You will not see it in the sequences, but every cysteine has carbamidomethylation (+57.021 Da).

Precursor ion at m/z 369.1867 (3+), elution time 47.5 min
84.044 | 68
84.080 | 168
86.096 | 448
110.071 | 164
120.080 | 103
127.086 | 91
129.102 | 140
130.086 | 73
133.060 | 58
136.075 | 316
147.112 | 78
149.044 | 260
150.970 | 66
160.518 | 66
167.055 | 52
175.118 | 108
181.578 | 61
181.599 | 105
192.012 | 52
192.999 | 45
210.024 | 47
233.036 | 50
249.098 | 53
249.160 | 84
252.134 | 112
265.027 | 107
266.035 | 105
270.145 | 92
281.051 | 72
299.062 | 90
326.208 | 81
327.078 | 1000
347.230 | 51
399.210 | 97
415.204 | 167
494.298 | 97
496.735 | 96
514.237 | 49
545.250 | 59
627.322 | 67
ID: LYAMLDHSR (fairly high)
Formula: C48H76N14O14S | Monoisotopic mass: 1104.5386 Da | Precursor mass error: -0.3 ppm | Bonds covered: 6 of 8 | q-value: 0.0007 | From protein: Myelin protein P0 (MPZ, P25189) | Residues the ladder does not order: A3-M4, H7-S8
Ions assigned:
mz,ion
175.118,y(1)
399.210,y(3)
514.237,y(4)
627.322,y(5)
415.204,y(7)++
496.735,y(8)++
249.160,a(2)
86.096,imm. L/I
110.071,imm. H
136.075,imm. Y

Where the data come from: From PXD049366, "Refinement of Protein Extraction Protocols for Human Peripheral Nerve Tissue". The sample under study is from Homo sapiens. Sample details: material: sural nerve tissue, fresh frozen; extract: RIPA buffer then 8 M urea, Bullet Blender; dose: 600 µg tissue. The protein sample was treated with trypsin for digestion. Run on Orbitrap Eclipse, fragmented with HCD.